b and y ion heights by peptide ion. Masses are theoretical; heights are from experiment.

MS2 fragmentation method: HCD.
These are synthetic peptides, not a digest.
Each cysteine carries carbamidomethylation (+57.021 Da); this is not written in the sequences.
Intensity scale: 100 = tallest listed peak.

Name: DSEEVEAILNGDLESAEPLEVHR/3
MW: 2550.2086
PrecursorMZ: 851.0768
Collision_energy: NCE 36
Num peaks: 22
175.119 24 y1+
203.066 17 b2+
312.178 12 y2+
332.109 19 b3+
375.716 7 y6++
411.246 22 y3+
461.151 29 b4+
540.289 12 y4+
560.220 8 b5+
653.373 3 y5+
689.262 6 b6+
750.426 100 y6+
760.300 6 b7+
879.468 25 y7+
950.505 24 y8+
1037.537 52 y9+
1166.580 33 y10+
1279.664 20 y11+
1394.691 6 y12+
1451.713 16 y13+
1565.755 11 y14+
1678.839 3 y15+

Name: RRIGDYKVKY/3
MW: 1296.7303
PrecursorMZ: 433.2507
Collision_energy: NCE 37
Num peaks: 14
157.108 4 b2++
182.081 26 y1+
299.675 97 b5++
310.176 13 y2+
313.210 2 b2+
381.206 8 b6++
445.254 100 b7++
483.315 3 b4+
494.788 9 b8++
537.340 4 y4+
558.835 7 b9++
598.342 9 b5+
761.405 8 b6+
889.500 7 b7+

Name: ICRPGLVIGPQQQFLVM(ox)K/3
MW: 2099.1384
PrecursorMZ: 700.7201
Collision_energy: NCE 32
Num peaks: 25
147.113 31 y1+
274.122 5 b2+
294.148 49 y2+
349.194 9 b6++
393.217 28 y3+
398.729 16 b7++
430.223 16 b3+
483.781 6 b9++
506.301 16 y4+
567.802 33 y9++
584.297 9 b5+
596.313 20 y10++
652.855 3 y11++
653.369 23 y5+
660.366 7 b12++
697.381 45 b6+
781.428 13 y6+
796.450 100 b7+
797.930 5 b14++
854.472 5 b15++
909.534 59 b8+
966.555 64 b9+
1037.545 6 y8+
1134.598 14 y9+
1191.619 22 y10+

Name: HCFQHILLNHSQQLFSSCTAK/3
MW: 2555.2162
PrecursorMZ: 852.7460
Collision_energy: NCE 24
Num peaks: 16
147.113 57 y1+
298.097 46 b2+
582.293 27 b9++
694.338 57 b11++
697.330 30 y12++
800.361 25 y7+
822.397 42 b13++
823.367 42 b6+
867.436 62 y15++
878.939 46 b14++
913.445 25 y8+
952.473 36 b15++
992.507 37 y17++
1130.071 100 y19++
1163.578 41 b9+
1210.086 27 y20++

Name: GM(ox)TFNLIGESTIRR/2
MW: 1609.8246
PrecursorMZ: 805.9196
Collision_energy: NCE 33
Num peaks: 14
175.119 100 y1+
205.064 22 b2+
306.112 22 b3+
579.833 11 y10++
632.384 30 y5+
653.367 43 y11++
680.307 10 b6+
703.891 32 y12++
761.426 12 y6+
777.409 14 y13++
818.448 38 y7+
931.532 24 y8+
1158.659 17 y10+
1436.720 11 b13+

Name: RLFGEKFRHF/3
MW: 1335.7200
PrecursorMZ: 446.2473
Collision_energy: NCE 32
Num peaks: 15
166.086 100 y1+
270.192 29 b2+
303.145 23 y2+
303.661 9 y4++
367.708 15 y5++
417.261 21 b3+
459.246 33 y3+
474.282 56 b4+
517.798 33 b8++
586.328 16 b9++
603.325 57 b5+
606.315 84 y4+
731.420 15 b6+
734.410 29 y5+
920.474 8 y7+

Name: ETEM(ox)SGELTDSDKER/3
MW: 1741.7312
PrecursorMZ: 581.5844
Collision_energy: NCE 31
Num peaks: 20
175.119 12 y1+
231.098 10 b2+
304.162 4 y2+
317.661 8 y5++
375.175 9 y6++
425.699 16 y7++
432.257 6 y3+
482.241 26 y8++
546.762 9 y9++
547.283 10 y4+
575.273 67 y10++
618.789 100 y11++
634.315 13 y5+
692.306 46 y12++
749.342 26 y6+
756.828 23 y13++
807.352 8 y14++
850.390 24 y7+
963.474 9 y8+
1236.570 4 y11+